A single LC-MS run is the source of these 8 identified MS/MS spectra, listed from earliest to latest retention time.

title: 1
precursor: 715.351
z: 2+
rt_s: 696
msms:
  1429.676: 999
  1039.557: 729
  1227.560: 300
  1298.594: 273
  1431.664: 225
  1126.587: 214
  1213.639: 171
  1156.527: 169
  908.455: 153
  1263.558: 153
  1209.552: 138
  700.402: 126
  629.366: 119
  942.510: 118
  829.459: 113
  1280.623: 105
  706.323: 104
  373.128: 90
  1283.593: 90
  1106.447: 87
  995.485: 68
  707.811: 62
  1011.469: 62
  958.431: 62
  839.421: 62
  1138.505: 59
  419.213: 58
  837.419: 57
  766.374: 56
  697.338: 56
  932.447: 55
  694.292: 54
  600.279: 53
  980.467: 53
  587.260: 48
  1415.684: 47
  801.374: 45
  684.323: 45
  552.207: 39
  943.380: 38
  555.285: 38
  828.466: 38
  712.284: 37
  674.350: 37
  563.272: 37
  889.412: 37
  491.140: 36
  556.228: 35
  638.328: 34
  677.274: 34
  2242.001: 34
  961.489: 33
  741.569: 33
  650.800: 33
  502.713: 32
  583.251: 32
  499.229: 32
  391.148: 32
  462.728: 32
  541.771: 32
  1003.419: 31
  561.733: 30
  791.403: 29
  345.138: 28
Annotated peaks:
- 629.37: y6+
- 700.40: y7+ +A
- 828.47: y8+ +Q
- 942.51: y9+ +N
- 1039.56: y10+ +P
- 1126.59: y11+ +S
- 1213.64: y12+ +S
- 391.15: b4+
- 1156.53: b11+
- 1227.56: b12+ +A
- 1298.59: b13+ +A
- 555.29: y11-NH3++
- 373.13: b4-H2O+
- 712.28: b7-H2O+
- 1138.51: b11-H2O+
- 1209.55: b12-H2O+
- 1429.68: precursor+
- 638.33: internal-PNQARA
Suggested sequence: TDSSPNQARAQAAL
How sure: 99%
Theoretical neutral mass: 1428.6957 Da; Matched intensity: 58%; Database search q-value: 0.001

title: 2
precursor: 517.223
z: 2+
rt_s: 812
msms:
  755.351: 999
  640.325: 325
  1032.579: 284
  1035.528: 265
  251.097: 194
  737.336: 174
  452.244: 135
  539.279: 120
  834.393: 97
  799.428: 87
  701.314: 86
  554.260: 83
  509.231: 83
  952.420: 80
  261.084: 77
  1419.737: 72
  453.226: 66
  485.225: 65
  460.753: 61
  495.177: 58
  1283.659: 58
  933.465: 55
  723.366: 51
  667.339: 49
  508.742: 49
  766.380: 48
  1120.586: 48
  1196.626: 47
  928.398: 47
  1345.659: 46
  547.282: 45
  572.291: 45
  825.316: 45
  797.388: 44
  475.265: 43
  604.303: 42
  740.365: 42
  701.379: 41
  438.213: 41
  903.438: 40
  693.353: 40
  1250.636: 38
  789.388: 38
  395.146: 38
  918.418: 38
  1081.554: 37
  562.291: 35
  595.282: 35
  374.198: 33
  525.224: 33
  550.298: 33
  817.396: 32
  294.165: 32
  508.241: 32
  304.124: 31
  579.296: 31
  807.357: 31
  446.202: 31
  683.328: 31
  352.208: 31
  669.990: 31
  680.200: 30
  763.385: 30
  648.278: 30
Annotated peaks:
- 452.24: y4+
- 539.28: y5+ +S
- 640.33: y6+ +T
- 755.35: y7+ +D
- 918.42: y8+ +Y
- 495.18: b4+
- 737.34: y7-H2O+
- 261.08: b2-H2O+
- 251.10: a2+
- 374.20: internal-STGK
Suggested sequence: DYDTSTGKF
How sure: 99%
Theoretical neutral mass: 1032.4400 Da; Matched intensity: 42%; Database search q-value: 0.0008

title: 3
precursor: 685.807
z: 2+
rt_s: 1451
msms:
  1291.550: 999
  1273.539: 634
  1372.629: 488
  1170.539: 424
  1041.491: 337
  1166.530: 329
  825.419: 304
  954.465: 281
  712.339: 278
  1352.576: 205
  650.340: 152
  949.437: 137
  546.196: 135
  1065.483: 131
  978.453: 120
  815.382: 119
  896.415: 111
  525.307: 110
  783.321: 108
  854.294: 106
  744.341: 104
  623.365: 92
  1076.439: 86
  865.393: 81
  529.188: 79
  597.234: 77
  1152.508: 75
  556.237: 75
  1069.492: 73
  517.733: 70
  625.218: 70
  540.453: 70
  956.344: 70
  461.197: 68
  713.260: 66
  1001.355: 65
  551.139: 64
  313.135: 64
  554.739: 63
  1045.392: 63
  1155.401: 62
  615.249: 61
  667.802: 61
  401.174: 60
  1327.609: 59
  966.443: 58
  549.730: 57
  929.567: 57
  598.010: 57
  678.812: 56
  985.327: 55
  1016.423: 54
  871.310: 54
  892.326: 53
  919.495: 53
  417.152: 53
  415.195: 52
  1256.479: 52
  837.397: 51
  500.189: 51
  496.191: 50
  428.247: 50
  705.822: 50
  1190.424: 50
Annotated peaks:
- 556.24: y4+
- 712.34: y5+ +R
- 825.42: y6+ +I
- 954.47: y7+ +E
- 1041.49: y8+ +S
- 1170.54: y9+ +E
- 417.15: b4+
- 546.20: b5+ +E
- 815.38: b7+ +IR
- 978.45: b8+ +Y
- 1065.48: b9+ +S
- 1166.53: b10+ +T
- 1152.51: y9-H2O+
Suggested sequence: AEESEIRYSTW
How sure: 99%
Theoretical neutral mass: 1369.6150 Da; Matched intensity: 32%; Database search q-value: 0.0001

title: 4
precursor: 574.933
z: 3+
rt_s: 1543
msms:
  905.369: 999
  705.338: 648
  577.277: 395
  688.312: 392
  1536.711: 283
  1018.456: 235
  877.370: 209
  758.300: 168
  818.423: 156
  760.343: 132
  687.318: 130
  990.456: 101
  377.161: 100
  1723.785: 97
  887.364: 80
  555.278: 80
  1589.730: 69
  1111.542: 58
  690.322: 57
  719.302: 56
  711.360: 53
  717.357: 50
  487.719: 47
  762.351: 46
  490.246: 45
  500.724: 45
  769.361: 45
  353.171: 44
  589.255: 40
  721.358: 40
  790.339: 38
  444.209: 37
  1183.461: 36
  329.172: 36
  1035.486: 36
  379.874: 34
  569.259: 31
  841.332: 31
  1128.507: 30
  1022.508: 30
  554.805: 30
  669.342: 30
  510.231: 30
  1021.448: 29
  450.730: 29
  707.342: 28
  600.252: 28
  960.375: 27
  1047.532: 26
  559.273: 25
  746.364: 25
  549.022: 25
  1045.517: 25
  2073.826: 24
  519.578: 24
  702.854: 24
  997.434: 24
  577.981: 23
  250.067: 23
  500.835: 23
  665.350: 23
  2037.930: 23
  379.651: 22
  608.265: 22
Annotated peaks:
- 353.17: y6++
- 577.28: b5+
- 705.34: b6+ +Q
- 818.42: b7+ +L
- 444.21: y8-H2O++
- 559.27: b5-H2O+
- 687.32: b6-H2O+
- 688.31: b6-NH3+
Suggested sequence: EFAQTQLAEQGEESR
How sure: 90%
Theoretical neutral mass: 1721.7857 Da; Matched intensity: 31%; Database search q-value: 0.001

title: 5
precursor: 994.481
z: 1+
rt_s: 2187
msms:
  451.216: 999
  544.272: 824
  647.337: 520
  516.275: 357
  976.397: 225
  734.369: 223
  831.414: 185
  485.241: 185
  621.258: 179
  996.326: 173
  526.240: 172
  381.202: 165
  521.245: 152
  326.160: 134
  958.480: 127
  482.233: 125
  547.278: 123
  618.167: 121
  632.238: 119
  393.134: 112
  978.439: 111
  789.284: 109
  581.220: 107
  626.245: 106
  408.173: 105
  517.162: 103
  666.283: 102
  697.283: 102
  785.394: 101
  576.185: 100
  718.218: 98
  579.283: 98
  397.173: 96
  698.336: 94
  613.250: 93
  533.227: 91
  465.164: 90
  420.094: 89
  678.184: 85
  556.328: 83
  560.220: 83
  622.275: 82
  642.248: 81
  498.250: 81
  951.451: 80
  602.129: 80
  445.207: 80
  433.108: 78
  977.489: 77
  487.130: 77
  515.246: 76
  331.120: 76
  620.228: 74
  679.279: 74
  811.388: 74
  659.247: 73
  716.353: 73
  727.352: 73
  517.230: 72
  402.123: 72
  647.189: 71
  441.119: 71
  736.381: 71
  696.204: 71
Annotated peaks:
- 451.22: y4+
- 647.34: y6+ +PV
- 734.37: y7+ +S
- 831.41: y8+ +P
- 445.21: b4+
- 544.27: b5+ +V
- 716.35: y7-H2O+
- 811.39: b8-H2O+
- 516.28: a5+
Suggested sequence: YPSPVPTSF
How sure: 99%
Theoretical neutral mass: 993.4807 Da; Matched intensity: 37%; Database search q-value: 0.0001

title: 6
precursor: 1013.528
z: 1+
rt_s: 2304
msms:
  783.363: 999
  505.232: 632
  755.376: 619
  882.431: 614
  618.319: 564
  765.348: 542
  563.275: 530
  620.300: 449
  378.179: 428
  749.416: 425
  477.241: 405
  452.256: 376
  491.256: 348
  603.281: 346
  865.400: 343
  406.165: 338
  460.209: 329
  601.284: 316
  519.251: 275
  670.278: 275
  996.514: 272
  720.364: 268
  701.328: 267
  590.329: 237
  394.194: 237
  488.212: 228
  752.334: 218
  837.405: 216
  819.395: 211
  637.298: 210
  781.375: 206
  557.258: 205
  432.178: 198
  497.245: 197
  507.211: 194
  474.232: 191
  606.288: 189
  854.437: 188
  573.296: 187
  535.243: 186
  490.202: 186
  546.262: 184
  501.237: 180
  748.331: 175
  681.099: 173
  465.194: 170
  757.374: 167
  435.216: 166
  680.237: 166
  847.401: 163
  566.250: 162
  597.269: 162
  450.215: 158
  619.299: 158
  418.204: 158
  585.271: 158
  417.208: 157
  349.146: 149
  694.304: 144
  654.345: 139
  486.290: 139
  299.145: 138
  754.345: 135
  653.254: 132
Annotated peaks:
- 749.42: y7+
- 563.28: b5+
- 620.30: b6+ +G
- 783.36: b7+ +Y
- 882.43: b8+ +V
- 619.30: y6-NH3+
- 417.21: b4-H2O+
- 765.35: b7-H2O+
- 865.40: b8-NH3+
- 755.38: a7+
- 854.44: a8+
- 349.15: internal-QGY
- 406.17: internal-GQGY
Suggested sequence: TYIGQGYVI
How sure: 99%
Theoretical neutral mass: 1012.5229 Da; Matched intensity: 32%; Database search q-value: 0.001

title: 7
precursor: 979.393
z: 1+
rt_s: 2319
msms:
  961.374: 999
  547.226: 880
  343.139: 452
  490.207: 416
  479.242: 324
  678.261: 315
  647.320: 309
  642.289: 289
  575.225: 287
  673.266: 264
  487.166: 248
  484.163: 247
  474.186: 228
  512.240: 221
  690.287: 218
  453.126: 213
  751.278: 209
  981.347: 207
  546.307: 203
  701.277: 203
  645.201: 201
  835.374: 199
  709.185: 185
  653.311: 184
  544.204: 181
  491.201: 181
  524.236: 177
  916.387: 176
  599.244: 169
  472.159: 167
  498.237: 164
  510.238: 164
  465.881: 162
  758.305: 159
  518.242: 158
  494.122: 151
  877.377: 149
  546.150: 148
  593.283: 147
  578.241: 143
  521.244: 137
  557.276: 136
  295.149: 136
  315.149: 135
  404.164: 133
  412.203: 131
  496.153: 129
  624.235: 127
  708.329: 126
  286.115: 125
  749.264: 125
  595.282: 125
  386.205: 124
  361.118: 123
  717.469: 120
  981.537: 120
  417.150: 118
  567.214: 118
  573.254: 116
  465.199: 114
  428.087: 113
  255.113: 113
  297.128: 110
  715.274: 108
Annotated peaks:
- 547.23: y5+
- 678.26: y6+ +M
- 490.21: b5+
- 961.37: precursor-H2O+
Suggested sequence: AETMGPMGW
How sure: 90%
Theoretical neutral mass: 978.3939 Da; Matched intensity: 20%; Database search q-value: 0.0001

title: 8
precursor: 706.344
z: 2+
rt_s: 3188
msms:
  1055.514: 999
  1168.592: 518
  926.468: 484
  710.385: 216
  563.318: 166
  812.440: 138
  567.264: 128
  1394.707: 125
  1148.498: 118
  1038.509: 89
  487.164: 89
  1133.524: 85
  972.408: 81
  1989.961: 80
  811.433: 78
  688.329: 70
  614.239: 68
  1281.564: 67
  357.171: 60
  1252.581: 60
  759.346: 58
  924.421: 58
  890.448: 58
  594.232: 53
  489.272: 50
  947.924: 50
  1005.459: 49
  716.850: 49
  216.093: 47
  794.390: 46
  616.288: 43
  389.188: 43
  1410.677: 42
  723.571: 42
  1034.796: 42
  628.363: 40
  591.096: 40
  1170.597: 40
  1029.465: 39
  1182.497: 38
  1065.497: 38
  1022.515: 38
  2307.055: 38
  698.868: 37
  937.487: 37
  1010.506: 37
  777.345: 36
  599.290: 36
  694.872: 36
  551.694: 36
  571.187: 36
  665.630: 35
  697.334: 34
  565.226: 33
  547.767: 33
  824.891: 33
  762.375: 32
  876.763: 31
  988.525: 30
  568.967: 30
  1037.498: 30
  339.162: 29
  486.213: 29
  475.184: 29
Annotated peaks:
- 563.32: y4+
- 710.39: y5+ +F
- 811.43: y6+ +T
- 926.47: y7+ +D
- 1055.51: y8+ +E
- 1168.59: y9+ +I
- 357.17: b3+ +NEI
- 486.21: b4+ +E
- 1005.46: b8+
- 1133.52: b9+ +Q
- 567.26: b9++
- 794.39: y6-NH3+
- 1037.50: y8-H2O+
- 1038.51: y8-NH3+
- 339.16: b3-H2O+
- 216.09: a2+
- 697.33: precursor-H2O++
Suggested sequence: NEIEDTFRQFL
How sure: 99%
Theoretical neutral mass: 1410.6779 Da; Matched intensity: 57%; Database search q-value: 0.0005

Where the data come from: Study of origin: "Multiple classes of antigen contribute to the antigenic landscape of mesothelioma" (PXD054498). The sample derives from Homo sapiens. Sample conditions: material: pleural effusion cells; clinical group: epithelioid malignant pleural mesothelioma; extract: HLA class I peptides (W6/32 immunoprecipitation). No digest: the peptides were measured without adding a protease. Which instrument? Bruker Daltonics timsTOF series.